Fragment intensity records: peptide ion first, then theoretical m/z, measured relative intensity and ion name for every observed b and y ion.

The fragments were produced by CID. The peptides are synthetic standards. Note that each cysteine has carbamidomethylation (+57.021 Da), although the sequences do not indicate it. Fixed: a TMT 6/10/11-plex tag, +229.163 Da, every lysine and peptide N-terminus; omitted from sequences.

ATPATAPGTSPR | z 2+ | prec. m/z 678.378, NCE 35
(954.500 999) (y10)
(402.255 380) (b2)
(1055.548 320) (y11)
(742.430 310) (b6)
(301.207 280) (b1)
(614.326 250) (y6)
(671.393 100) (b5)
(570.345 90) (b4)
(1084.584 90) (b10)
(786.410 70) (y8)
(997.552 60) (b9)
(1181.636 60) (b11)
(685.363 50) (y7)
(272.172 40) (y2)
(857.448 40) (y9)
(359.204 30) (y3)
(528.278 30) (y11++)
(896.504 30) (b8)
(307.666 20) (y6++)
(460.251 20) (y4)
(517.273 20) (y5)
(839.482 10) (b7)

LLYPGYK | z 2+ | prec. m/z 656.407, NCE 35
(693.413 999) (y4)
(619.402 579) (b3)
(456.338 460) (b2)
(856.477 320) (y5)
(343.254 300) (b1)
(969.561 180) (y6)
(376.276 80) (y1)
(596.361 70) (y3)
(428.742 50) (y5++)
(539.339 50) (y2)
(936.539 30) (b6)
(773.476 20) (b5)

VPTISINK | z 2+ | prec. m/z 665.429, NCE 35
(1001.619 999) (y7)
(329.239 450) (b1)
(690.435 150) (y4)
(490.319 100) (y2)
(376.276 60) (y1)
(603.403 50) (y3)
(640.423 40) (b4)
(803.519 40) (y5)
(501.313 30) (y7++)
(727.455 30) (b5)
(527.339 20) (b3)
(840.539 20) (b6)
(904.567 20) (y6)
(954.582 20) (b7)

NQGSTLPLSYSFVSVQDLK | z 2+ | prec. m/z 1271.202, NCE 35
(1711.947 999) (y13)
(830.457 679) (b6)
(489.360 450) (y2)
(918.546 430) (y6)
(717.373 370) (b5)
(831.514 350) (y5)
(1623.858 260) (b13)
(1501.810 210) (y11)
(1040.594 180) (b8)
(732.445 170) (y4)
(1251.715 170) (y9)
(1164.683 160) (y8)
(616.325 130) (b4)
(1017.614 130) (y7)
(1414.778 130) (y10)
(1524.790 110) (b12)
(376.276 100) (y1)
(1127.626 100) (b9)
(1377.721 90) (b11)
(604.387 80) (y3)
(1710.890 80) (b14)
(1825.031 80) (y14)
(472.272 60) (b2)
(529.293 60) (b3)
(1290.689 60) (b10)
(1809.958 60) (b15)
(1926.078 50) (y15)
(1938.017 50) (b16)
(927.510 30) (b7)
(1099.599 30) (y18++)
(913.019 20) (y14++)
(1614.894 20) (y12)
(856.477 10) (y13++)

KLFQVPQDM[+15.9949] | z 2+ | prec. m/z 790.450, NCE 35
(1074.708 999) (b5)
(707.927 689) (b8++)
(506.192 609) (y4)
(537.857 250) (b5++)
(975.639 230) (b4)
(488.323 160) (b4++)
(650.413 120) (b7++)
(587.428 70) (b1)
(605.260 60) (y5)
(733.319 60) (y6)
(847.581 60) (b3)
(586.384 40) (b6++)
(700.512 40) (b2)
(281.080 20) (y2)
(1299.819 20) (b7)
(409.139 10) (y3)
(993.471 10) (y8)

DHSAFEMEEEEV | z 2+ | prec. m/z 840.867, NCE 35
(782.327 999) (b11++)
(717.806 719) (b10++)
(653.285 400) (b9++)
(588.763 170) (b8++)
(787.394 160) (b5)
(1176.519 160) (b8)
(916.436 140) (b6)
(1047.477 130) (b7)
(640.325 120) (b4)
(345.197 110) (b1)
(668.772 110) (y11++)
(1305.562 80) (b9)
(1336.536 80) (y11)
(458.722 60) (b6++)
(524.242 50) (b7++)
(765.297 50) (y6)
(569.288 40) (b3)
(634.257 40) (y5)
(482.256 30) (b2)
(1434.604 30) (b10)
(505.214 20) (y4)
(1041.408 20) (y8)
(376.171 10) (y3)
(894.340 10) (y7)
(1112.445 10) (y9)

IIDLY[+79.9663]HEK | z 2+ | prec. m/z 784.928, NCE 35
(571.365 999) (b3)
(998.491 739) (y5)
(1113.518 390) (y6)
(1226.602 300) (y7)
(343.254 290) (b1)
(376.276 270) (y1)
(456.338 260) (b2)
(642.377 210) (y3)
(1193.581 170) (b7)
(684.449 150) (b4)
(885.407 150) (y4)
(505.318 140) (y2)
(927.479 120) (b5)
(1064.538 80) (b6)
(613.805 70) (y7++)
(557.263 30) (y6++)
(499.749 20) (y5++)
(597.294 20) (b7++)
(532.773 10) (b6++)

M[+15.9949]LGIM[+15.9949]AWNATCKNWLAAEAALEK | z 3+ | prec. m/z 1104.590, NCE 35
(1031.593 999) (y8)
(1468.747 599) (b22++)
(760.477 400) (y5)
(960.556 400) (y7)
(1064.547 400) (b7)
(1067.590 400) (y15++)
(1144.677 400) (y9)
(1276.647 400) (b18++)
(376.276 200) (y1)
(889.519 200) (y6)
(901.532 200) (y12++)
(991.507 200) (b13++)
(1124.612 200) (y16++)
(1176.607 200) (b16++)
(1212.125 200) (b17++)
(1217.651 200) (y17++)
(1326.688 200) (y19++)
(1347.684 200) (b20++)
(1404.226 200) (b21++)
(1411.740 200) (y21++)

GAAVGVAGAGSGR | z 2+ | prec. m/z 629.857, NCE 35
(731.379 999) (y9)
(528.334 699) (b4)
(429.266 599) (b3)
(585.356 539) (b5)
(684.424 539) (b6)
(755.461 500) (b7)
(830.448 500) (y10)
(415.728 460) (y10++)
(901.485 420) (y11)
(812.483 340) (b8)
(883.520 330) (b9)
(358.229 310) (b2)
(575.290 310) (y7)
(287.192 200) (b1)
(504.252 200) (y6)
(674.358 190) (y8)
(972.522 180) (y12)
(486.765 140) (y12++)
(940.541 140) (b10)
(1084.595 130) (b12)
(376.194 90) (y4)
(447.231 90) (y5)
(1027.573 90) (b11)
(451.246 40) (y11++)
(232.140 30) (y2)
(288.148 30) (y7++)
(319.172 30) (y3)
(366.193 20) (y9++)

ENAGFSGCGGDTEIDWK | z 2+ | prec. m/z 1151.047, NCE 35
(562.355 999) (y2)
(1739.738 619) (b15)
(1020.556 470) (y6)
(1281.537 420) (b11)
(748.383 170) (b5)
(677.382 160) (y3)
(1249.626 120) (y9)
(1466.678 120) (y11)
(601.314 110) (b4)
(790.466 110) (y4)
(1553.710 110) (y12)
(376.276 100) (y1)
(835.415 100) (b6)
(1511.627 100) (b13)
(544.293 90) (b3)
(1052.467 80) (b8)
(1624.711 80) (b14)
(1757.800 70) (y14)
(473.256 60) (b2)
(892.436 60) (b7)
(1925.817 60) (b16)
(359.213 50) (b1)
(1109.488 50) (b9)
(919.509 40) (y5)
(1192.605 40) (y8)
(1382.584 40) (b12)
(1409.657 40) (y10)
(1828.837 30) (y15)
(1942.880 30) (y16)
(1135.583 20) (y7)
(1166.510 20) (b10)
(1700.779 20) (y13)

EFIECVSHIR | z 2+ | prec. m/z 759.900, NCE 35
(1160.588 999) (y9)
(900.436 740) (y7)
(506.281 703) (b2)
(672.845 703) (b9++)
(616.303 666) (b8++)
(359.213 592) (b1)
(771.393 555) (y6)
(1013.520 555) (y8)
(386.200 518) (y6++)
(619.365 518) (b3)
(1094.539 481) (b7)
(1344.682 481) (b9)
(748.408 444) (b4)
(1007.507 444) (b6)
(512.294 370) (y4)
(1231.598 222) (b8)
(908.439 185) (b5)
(507.263 148) (y8++)
(611.362 148) (y5)
(288.203 111) (y2)
(425.262 111) (y3)
(580.798 74) (y9++)

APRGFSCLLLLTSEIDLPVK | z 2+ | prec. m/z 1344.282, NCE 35
(685.481 999) (y4)
(572.397 568) (y3)
(1002.045 482) (b16++)
(1457.850 224) (b11)
(1230.714 207) (y9)
(913.592 155) (y6)
(1231.682 155) (b9)
(1774.972 155) (b14)
(800.508 121) (y5)
(1058.587 121) (b17++)
(1156.648 121) (b19++)
(1194.182 121) (y19++)
(1129.667 103) (y8)
(1456.882 103) (y11)
(1558.898 86) (b12)
(1888.056 86) (b15)
(376.276 69) (y1)
(729.429 69) (b11++)
(887.990 69) (b14++)
(944.532 69) (b15++)
(1042.635 69) (y7)
(1107.114 69) (b18++)
(1118.598 69) (b8)
(672.887 52) (b10++)
(1569.966 52) (y12)
(475.344 34) (y2)
(779.952 34) (b12++)
(823.469 34) (b13++)
(922.044 34) (y14++)
(965.560 34) (y15++)
(1005.514 34) (b7)
(1039.094 34) (y16++)
(1344.766 34) (b10)
(1645.930 34) (b13)
(1683.051 34) (y13)
(785.487 17) (y12++)
(1067.605 17) (y17++)
(1145.656 17) (y18++)
(1843.081 17) (y14)

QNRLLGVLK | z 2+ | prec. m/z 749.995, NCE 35
(376.276 999) (y1)
(489.360 813) (y2)
(1123.715 813) (b8)
(645.450 626) (y4)
(1010.631 593) (b7)
(871.618 542) (y6)
(1141.762 457) (y8)
(571.385 440) (y8++)
(628.373 288) (b3)
(758.534 288) (y5)
(854.541 271) (b5)
(505.819 237) (b7++)
(562.361 203) (b8++)
(911.562 135) (b6)
(358.229 102) (b1)
(472.272 102) (b2)
(514.363 102) (y7++)
(588.428 102) (y3)
(1027.719 85) (y7)
(456.285 68) (b6++)
(427.774 17) (b5++)

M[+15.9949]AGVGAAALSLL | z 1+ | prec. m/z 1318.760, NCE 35
(987.549 999) (b9)
(1074.582 687) (b10)
(874.465 599) (b8)
(1187.666 524) (b11)
(803.428 350) (b7)
(732.391 237) (b6)
(604.333 162) (b4)
(661.354 75) (b5)
(942.562 50) (y11)
(448.243 37) (b2)
(505.264 37) (b3)
(871.525 25) (y10)